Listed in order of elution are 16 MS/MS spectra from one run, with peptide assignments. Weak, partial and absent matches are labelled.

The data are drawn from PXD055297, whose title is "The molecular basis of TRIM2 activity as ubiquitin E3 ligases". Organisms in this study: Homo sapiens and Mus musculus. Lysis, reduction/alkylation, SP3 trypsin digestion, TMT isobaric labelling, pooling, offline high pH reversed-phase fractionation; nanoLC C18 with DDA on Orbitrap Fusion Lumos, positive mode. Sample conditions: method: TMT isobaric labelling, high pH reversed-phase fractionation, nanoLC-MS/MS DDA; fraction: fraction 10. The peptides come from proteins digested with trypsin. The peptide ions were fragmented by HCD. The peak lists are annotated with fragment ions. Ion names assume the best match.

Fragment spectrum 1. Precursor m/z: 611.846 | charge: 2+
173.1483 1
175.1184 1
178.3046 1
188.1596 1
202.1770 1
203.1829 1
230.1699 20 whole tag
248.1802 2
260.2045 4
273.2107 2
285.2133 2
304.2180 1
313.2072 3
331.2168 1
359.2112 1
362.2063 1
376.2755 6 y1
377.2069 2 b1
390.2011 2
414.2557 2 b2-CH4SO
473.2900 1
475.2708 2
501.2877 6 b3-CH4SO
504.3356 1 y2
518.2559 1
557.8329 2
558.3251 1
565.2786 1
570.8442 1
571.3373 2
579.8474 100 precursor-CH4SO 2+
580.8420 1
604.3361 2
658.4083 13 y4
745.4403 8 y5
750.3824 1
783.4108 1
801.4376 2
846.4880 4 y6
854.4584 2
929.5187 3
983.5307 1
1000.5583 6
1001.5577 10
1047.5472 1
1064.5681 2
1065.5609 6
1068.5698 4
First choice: [TMT6plex]-M[Oxidation]TSPGQK[TMT6plex]
Certainty: 0.90
Calculated monoisotopic mass: 1221.6793 Da; Share of listed intensity explained: 66%; Bond coverage: 5 of 6; Measured neutral mass: 1221.677 Da; Residues the ladder does not order: P4-G5

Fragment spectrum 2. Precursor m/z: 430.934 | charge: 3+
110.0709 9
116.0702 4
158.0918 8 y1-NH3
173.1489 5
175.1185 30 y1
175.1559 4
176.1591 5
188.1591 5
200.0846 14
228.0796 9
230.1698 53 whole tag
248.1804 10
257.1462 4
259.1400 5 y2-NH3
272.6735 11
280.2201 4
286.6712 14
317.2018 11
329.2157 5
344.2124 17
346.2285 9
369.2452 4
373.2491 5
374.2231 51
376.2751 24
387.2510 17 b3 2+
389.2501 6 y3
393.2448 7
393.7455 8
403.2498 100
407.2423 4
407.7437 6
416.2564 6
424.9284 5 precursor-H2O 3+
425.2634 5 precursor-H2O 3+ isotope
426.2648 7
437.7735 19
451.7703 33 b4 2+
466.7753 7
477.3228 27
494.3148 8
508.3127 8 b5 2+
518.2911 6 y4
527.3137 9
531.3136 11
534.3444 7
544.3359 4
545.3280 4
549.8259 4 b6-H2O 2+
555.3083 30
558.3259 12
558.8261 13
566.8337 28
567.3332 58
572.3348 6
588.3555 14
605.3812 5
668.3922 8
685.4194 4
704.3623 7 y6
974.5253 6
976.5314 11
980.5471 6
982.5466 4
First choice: [TMT6plex]-K[TMT6plex]GEEITR
Certainty: 0.80
Measured neutral mass: 1289.780 Da

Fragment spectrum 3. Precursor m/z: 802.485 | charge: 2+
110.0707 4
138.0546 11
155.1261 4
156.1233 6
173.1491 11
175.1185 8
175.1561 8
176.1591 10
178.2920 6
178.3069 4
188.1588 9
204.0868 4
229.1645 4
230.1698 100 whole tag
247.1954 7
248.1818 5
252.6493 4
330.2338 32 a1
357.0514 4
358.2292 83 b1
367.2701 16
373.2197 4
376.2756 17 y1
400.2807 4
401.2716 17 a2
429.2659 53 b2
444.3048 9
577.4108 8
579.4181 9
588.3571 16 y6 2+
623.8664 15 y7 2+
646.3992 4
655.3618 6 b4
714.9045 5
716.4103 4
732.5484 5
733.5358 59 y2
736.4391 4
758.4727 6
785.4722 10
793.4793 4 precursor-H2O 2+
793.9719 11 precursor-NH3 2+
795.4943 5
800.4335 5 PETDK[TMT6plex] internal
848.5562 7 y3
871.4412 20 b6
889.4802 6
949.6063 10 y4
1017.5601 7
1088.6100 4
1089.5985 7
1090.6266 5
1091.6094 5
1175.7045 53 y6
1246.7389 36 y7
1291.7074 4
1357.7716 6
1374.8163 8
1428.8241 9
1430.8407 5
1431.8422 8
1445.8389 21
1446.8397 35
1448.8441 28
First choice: [TMT6plex]-QAPETDK[TMT6plex]K[TMT6plex]
Certainty: 0.99
Calculated monoisotopic mass: 1602.9550 Da; Share of listed intensity explained: 60%; Bond coverage: 6 of 7; Measured neutral mass: 1602.955 Da; Residues the ladder does not order: P3-E4

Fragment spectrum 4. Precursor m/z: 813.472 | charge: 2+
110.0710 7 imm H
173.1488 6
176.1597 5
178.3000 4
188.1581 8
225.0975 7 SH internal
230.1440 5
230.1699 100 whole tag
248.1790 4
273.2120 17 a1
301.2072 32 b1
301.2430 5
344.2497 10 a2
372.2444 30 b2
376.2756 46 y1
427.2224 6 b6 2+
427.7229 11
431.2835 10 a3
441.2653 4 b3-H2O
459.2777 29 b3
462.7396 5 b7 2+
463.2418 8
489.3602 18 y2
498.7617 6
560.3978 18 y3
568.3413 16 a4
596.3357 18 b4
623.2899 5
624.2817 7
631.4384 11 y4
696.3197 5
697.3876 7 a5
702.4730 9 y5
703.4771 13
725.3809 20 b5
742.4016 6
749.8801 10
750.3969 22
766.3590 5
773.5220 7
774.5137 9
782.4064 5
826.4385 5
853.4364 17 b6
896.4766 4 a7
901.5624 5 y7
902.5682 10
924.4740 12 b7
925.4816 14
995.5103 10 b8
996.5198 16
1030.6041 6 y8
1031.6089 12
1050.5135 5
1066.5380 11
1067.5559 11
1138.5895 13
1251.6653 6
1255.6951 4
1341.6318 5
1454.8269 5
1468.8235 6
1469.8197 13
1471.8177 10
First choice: [TMT6plex]-AASHEQAAAALK[TMT6plex]
Certainty: 0.99
Calculated monoisotopic mass: 1624.9302 Da; Share of listed intensity explained: 61%; Bond coverage: 11 of 11; Measured neutral mass: 1624.929 Da; Residues the ladder does not order: none

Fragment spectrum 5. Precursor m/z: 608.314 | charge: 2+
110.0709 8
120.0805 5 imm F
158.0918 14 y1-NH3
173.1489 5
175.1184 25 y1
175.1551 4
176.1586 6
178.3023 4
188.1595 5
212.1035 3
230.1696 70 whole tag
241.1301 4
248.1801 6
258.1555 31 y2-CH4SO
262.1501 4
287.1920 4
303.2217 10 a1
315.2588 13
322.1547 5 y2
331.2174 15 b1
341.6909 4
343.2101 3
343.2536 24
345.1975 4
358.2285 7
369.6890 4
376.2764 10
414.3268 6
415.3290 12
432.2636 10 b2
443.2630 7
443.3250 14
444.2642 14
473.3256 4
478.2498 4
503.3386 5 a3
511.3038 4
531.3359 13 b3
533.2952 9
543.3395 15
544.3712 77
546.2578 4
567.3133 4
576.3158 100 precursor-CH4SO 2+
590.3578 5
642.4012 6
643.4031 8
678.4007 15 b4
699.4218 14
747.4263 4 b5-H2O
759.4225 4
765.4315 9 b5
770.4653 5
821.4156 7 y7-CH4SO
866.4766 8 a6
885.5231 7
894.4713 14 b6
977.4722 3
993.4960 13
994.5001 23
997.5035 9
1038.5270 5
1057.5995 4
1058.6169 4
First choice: [TMT6plex]-TTVFSEM[Oxidation]R
Certainty: 0.99
Calculated monoisotopic mass: 1214.6168 Da; Share of listed intensity explained: 47%; Bond coverage: 7 of 7; Measured neutral mass: 1214.613 Da; Residues the ladder does not order: none

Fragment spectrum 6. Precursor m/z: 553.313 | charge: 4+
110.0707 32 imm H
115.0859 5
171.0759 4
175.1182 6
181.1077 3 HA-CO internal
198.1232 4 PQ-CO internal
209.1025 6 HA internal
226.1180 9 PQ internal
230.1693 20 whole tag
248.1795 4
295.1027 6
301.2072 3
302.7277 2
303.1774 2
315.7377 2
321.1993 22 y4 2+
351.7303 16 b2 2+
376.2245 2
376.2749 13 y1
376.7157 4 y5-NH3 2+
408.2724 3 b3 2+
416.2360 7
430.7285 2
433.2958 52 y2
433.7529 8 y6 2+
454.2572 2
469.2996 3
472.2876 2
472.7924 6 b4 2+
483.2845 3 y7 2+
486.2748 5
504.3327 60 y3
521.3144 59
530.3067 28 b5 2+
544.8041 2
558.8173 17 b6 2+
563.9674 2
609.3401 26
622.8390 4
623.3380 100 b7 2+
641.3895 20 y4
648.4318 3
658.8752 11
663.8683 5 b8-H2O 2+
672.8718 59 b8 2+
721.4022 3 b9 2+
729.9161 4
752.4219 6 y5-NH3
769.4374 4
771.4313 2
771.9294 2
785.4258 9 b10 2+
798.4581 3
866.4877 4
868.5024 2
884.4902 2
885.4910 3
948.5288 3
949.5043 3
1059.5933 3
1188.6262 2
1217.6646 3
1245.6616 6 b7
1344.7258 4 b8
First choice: [TMT6plex]-K[TMT6plex]DLEDGEVPQHAGK[TMT6plex]
Certainty: 0.99
Calculated monoisotopic mass: 2209.2311 Da; Share of listed intensity explained: 72%; Bond coverage: 12 of 13; Measured neutral mass: 2209.223 Da; Residues the ladder does not order: K1-D2

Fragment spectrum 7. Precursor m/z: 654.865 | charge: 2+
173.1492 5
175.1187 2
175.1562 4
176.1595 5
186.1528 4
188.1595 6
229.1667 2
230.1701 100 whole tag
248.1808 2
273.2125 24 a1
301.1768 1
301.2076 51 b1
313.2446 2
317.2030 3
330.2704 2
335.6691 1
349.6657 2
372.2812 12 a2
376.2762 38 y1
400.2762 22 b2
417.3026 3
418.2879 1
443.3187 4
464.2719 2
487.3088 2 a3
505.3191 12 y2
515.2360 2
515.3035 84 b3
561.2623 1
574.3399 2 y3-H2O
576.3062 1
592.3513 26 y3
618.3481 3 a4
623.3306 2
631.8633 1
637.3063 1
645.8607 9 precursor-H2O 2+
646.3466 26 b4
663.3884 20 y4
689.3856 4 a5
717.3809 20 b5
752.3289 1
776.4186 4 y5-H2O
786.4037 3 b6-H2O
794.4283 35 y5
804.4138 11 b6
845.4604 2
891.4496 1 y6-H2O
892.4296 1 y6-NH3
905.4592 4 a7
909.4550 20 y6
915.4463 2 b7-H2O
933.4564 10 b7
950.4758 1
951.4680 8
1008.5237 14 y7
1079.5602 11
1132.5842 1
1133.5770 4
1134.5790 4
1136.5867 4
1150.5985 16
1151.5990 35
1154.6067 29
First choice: [TMT6plex]-AVDMASEK[TMT6plex]
Certainty: 0.99
Calculated monoisotopic mass: 1307.7161 Da; Share of listed intensity explained: 76%; Bond coverage: 7 of 7; Measured neutral mass: 1307.715 Da; Residues the ladder does not order: none

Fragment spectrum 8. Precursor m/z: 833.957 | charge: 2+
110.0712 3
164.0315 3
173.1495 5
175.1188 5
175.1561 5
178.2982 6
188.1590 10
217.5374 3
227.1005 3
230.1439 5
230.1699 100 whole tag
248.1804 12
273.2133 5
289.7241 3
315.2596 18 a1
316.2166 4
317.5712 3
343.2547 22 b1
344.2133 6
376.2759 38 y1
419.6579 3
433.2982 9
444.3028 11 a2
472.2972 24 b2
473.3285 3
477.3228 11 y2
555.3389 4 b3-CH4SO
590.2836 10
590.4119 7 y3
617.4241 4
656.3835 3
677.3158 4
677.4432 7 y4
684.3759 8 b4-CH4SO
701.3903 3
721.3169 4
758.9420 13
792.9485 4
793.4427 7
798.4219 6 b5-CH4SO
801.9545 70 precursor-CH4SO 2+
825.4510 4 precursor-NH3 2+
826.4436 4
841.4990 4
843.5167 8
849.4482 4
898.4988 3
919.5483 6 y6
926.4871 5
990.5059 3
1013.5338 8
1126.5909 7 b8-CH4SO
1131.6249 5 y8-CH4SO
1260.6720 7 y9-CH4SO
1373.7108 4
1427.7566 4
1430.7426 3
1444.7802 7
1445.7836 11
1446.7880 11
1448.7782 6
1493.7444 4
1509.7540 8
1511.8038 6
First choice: [TMT6plex]-LEM[Oxidation]ENQSLTK[TMT6plex]
Certainty: 0.99
Calculated monoisotopic mass: 1665.9013 Da; Share of listed intensity explained: 59%; Bond coverage: 7 of 9; Measured neutral mass: 1665.899 Da; Residues the ladder does not order: M3-E4, N5-Q6

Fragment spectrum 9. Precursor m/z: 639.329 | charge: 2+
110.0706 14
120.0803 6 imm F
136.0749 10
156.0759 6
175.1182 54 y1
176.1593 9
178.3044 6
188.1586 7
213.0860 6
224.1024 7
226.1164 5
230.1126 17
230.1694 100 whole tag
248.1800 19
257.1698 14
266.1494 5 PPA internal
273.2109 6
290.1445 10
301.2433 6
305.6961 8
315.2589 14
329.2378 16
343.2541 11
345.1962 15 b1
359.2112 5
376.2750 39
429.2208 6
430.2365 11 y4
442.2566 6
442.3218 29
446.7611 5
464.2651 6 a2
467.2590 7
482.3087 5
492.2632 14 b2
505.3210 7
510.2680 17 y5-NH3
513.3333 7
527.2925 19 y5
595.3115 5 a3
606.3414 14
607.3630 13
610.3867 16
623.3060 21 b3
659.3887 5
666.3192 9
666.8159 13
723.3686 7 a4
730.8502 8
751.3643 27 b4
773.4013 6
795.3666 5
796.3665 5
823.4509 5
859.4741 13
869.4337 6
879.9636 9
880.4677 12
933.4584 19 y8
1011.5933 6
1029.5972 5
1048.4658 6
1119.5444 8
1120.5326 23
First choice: [TMT6plex]-DFMQPPASR
Certainty: 0.99
Calculated monoisotopic mass: 1276.6437 Da; Share of listed intensity explained: 40%; Bond coverage: 6 of 8; Measured neutral mass: 1276.643 Da; Residues the ladder does not order: P6-S8

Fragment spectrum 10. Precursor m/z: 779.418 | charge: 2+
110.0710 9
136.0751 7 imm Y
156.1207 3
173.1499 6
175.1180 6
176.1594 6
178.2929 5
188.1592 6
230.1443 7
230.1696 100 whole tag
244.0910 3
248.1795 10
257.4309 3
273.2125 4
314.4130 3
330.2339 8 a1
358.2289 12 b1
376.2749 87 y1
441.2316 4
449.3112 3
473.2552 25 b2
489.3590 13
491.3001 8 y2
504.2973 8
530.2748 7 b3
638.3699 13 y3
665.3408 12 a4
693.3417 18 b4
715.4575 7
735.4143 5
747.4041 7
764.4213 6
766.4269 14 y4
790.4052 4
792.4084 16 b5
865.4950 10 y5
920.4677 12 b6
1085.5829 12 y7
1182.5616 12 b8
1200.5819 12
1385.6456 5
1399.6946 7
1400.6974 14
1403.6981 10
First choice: [TMT6plex]-QDGYVQFDK[TMT6plex]
Certainty: 0.99
Calculated monoisotopic mass: 1556.8241 Da; Share of listed intensity explained: 68%; Bond coverage: 8 of 8; Measured neutral mass: 1556.821 Da; Residues the ladder does not order: none

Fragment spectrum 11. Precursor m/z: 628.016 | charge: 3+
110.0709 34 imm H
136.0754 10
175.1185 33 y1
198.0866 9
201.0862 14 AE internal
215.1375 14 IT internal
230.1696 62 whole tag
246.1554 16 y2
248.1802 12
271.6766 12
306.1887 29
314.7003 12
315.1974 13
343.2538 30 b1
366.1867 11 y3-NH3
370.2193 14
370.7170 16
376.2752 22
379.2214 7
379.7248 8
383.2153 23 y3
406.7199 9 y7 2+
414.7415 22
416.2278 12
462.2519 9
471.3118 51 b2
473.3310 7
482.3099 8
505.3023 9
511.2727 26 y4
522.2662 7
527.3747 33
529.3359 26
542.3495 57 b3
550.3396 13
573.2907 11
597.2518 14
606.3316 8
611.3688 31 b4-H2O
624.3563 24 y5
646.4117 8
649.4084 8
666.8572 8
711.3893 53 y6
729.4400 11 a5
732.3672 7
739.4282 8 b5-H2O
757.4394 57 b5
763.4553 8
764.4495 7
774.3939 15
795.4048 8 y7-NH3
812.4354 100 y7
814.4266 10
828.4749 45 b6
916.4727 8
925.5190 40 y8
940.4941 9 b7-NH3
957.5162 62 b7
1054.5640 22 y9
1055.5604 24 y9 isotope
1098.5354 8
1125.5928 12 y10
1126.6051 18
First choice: [TMT6plex]-LQASQAEITSLQHAR
Certainty: 0.99
Calculated monoisotopic mass: 1881.0271 Da; Share of listed intensity explained: 66%; Bond coverage: 13 of 14; Measured neutral mass: 1881.026 Da; Residues the ladder does not order: S4-Q5

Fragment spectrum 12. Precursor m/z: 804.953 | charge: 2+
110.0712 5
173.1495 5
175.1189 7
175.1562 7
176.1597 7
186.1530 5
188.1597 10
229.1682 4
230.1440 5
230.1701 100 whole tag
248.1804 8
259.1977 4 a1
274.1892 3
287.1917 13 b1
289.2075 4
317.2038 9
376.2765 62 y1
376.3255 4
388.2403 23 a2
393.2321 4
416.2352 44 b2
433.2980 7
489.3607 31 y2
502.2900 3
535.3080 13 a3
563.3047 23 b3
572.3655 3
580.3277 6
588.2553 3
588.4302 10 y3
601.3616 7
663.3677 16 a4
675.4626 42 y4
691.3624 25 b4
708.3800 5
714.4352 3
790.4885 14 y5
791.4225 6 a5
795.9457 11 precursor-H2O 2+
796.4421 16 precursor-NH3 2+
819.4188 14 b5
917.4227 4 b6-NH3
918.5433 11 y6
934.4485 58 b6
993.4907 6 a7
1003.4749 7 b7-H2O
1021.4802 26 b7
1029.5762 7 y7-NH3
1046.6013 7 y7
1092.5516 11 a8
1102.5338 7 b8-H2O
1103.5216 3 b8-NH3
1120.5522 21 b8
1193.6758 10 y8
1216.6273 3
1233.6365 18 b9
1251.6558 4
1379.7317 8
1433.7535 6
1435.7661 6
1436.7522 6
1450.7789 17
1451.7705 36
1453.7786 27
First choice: [TMT6plex]-GEFQQDSVLK[TMT6plex]
Certainty: 0.99
Calculated monoisotopic mass: 1607.8925 Da; Share of listed intensity explained: 73%; Bond coverage: 9 of 9; Measured neutral mass: 1607.891 Da; Residues the ladder does not order: none

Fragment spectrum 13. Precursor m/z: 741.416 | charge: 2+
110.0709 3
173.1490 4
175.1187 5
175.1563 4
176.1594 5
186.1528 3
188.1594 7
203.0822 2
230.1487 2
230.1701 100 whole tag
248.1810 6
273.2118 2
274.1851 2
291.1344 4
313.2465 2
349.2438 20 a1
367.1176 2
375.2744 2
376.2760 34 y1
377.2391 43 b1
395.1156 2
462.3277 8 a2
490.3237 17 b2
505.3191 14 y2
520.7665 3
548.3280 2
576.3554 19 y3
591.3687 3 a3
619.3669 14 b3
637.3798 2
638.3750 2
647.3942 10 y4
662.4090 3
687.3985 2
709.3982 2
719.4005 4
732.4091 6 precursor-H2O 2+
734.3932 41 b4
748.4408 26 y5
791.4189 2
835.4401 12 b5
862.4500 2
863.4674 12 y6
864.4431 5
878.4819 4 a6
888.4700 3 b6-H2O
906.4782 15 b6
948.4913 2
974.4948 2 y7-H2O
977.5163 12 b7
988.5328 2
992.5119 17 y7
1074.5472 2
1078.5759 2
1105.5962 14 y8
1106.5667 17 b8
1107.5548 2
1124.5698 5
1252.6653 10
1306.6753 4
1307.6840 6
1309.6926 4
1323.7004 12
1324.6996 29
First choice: [TMT6plex]-FIEDTAAEK[TMT6plex]
Certainty: 0.99
Calculated monoisotopic mass: 1480.8179 Da; Share of listed intensity explained: 74%; Bond coverage: 8 of 8; Measured neutral mass: 1480.817 Da; Residues the ladder does not order: none

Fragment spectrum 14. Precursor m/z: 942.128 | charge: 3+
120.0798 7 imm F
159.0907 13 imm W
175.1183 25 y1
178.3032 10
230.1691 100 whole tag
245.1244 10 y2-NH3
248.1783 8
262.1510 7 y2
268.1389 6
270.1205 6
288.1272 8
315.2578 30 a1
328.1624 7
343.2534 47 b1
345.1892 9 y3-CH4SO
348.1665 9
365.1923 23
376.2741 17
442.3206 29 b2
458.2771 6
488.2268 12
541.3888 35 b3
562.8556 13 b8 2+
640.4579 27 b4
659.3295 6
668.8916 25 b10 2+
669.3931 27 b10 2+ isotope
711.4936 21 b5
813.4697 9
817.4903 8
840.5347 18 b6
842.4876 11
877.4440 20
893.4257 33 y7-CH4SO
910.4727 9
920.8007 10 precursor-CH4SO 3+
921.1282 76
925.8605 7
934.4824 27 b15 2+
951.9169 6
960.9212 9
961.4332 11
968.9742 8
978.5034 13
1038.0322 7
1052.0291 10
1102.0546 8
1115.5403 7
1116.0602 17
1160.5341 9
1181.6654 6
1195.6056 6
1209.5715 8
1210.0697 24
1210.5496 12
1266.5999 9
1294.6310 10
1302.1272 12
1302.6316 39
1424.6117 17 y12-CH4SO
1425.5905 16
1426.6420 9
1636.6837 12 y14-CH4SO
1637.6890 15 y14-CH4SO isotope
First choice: [TMT6plex]-IVVVAEQRPDASEEDSFQWM[Oxidation]SR
Certainty: 0.99
Calculated monoisotopic mass: 2823.3700 Da; Share of listed intensity explained: 52%; Bond coverage: 11 of 21; Measured neutral mass: 2823.362 Da; Residues the ladder does not order: Q7-R8, P9-D10, A11-D15, S16-M20

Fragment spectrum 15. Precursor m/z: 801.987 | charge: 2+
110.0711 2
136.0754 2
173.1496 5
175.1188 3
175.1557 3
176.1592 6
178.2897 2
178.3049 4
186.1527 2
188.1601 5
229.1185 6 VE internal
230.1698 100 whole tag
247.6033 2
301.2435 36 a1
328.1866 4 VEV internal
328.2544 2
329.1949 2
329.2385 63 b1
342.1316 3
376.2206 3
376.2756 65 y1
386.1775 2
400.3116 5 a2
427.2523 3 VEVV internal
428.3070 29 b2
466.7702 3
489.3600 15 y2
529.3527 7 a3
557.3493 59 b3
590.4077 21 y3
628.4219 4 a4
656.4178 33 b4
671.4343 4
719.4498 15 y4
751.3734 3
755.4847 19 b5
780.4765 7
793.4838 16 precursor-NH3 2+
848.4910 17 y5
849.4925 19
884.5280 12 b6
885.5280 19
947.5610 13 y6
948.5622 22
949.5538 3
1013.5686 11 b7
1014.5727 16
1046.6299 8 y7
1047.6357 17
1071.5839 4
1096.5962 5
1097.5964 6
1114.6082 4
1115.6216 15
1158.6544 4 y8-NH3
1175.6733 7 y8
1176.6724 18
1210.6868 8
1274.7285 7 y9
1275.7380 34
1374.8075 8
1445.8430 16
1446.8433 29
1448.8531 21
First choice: [TMT6plex]-VVEVVEETIK[TMT6plex]
Certainty: 0.99
Calculated monoisotopic mass: 1601.9646 Da; Share of listed intensity explained: 64%; Bond coverage: 9 of 9; Measured neutral mass: 1601.959 Da; Residues the ladder does not order: none

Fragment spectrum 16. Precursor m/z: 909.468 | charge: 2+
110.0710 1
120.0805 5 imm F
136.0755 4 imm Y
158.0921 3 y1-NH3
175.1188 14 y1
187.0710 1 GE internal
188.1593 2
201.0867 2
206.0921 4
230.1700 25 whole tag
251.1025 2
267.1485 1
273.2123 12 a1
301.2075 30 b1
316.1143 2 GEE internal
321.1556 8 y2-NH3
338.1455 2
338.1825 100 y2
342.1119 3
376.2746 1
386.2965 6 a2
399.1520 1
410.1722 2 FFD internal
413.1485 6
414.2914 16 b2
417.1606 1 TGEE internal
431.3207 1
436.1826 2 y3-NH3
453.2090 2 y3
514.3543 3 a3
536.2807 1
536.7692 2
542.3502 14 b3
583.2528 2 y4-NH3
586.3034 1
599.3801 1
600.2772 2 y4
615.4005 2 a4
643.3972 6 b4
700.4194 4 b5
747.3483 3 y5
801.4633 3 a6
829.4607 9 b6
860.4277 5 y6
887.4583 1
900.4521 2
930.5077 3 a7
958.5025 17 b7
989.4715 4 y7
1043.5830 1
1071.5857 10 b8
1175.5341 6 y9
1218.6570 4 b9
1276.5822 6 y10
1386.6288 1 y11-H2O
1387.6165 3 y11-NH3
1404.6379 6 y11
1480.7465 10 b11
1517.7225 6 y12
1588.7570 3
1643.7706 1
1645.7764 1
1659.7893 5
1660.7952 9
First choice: [TMT6plex]-AIQTGEELFFDYR
Certainty: 0.99
Calculated monoisotopic mass: 1816.9199 Da; Share of listed intensity explained: 86%; Bond coverage: 12 of 12; Measured neutral mass: 1816.921 Da; Residues the ladder does not order: none